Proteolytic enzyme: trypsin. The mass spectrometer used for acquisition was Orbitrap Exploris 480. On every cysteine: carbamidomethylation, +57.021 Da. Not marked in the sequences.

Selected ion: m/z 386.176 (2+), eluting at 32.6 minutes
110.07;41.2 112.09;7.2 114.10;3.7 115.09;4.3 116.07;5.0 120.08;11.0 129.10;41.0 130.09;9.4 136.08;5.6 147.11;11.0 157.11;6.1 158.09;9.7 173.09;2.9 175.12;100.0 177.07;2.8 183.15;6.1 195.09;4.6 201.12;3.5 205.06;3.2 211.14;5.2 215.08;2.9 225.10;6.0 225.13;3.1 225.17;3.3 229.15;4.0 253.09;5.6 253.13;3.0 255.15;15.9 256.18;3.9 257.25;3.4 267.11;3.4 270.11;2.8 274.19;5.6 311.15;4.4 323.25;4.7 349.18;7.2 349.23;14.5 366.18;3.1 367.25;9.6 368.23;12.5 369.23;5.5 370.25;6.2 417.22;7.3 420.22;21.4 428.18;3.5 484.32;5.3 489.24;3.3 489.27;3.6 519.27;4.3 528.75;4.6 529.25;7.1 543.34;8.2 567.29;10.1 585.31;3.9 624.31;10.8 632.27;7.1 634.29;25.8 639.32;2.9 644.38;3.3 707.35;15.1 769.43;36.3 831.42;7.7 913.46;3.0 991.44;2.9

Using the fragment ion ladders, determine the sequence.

The precursor at m/z 386.176 with charge 2+ has a neutral mass of 770.337 Da.

y ions read from the C-terminal end; the starting point is water plus a proton (19.018):
y1 175.12: +156.10 = R
y3 349.18: +174.06 = a gap consistent with S + S
y4 420.22: +71.04 = A
y5 567.29: +147.07 = F
y6 624.31: +57.02 = G
Final y -> MH+: 147.03 = M(+15.99)

So far the sequence reads M[+15.9949]GFA[174.06 Da]R, with masses in place of the unread parts.

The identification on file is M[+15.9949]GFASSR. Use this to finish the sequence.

174.06 = SS (calculated 174.064)
Total: 770.338 Da calculated, 770.337 Da from the precursor.

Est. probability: 0.98
Peak annotations:
112.09  immonium R-NH3
120.08  immonium F
157.11  y1-H2O
158.09  y1-NH3
175.12  y1
177.07  a2
205.06  b2
349.18  y3
420.22  y4
567.29  y5
624.31  y6